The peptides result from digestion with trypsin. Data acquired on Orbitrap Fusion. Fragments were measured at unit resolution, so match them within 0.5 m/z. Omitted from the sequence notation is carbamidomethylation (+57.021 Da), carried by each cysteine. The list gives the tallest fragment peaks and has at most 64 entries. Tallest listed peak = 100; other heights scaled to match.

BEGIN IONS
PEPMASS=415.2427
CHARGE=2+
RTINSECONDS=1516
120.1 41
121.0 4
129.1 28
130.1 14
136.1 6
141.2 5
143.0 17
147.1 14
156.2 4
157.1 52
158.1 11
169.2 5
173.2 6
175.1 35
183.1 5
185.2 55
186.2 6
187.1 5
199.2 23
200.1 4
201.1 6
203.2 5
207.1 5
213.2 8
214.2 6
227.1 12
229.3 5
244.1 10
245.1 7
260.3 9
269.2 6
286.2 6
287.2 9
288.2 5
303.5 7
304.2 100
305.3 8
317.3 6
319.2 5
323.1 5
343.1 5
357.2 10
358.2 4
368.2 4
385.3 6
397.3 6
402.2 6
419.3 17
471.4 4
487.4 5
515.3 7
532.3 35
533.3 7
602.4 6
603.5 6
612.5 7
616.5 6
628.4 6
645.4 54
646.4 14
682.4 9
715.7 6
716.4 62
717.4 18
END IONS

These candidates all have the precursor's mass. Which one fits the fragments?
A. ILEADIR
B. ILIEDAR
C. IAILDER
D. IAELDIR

Candidate C. Matching the b and y ions to the spectrum gives 6 for A, 6 for B, 9 for C and 7 for D.

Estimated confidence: 0.99
Peaks accounted for:
mz,ion
157.1,a2
175.1,y1
185.2,b2
286.2,y2-18
287.2,y2-17
304.2,y2
402.2,y3-17
419.3,y3
515.3,y4-17
532.3,y4
533.3,y4 13C
628.4,y5-17
645.4,y5
646.4,y5 13C
716.4,y6
717.4,y6 13C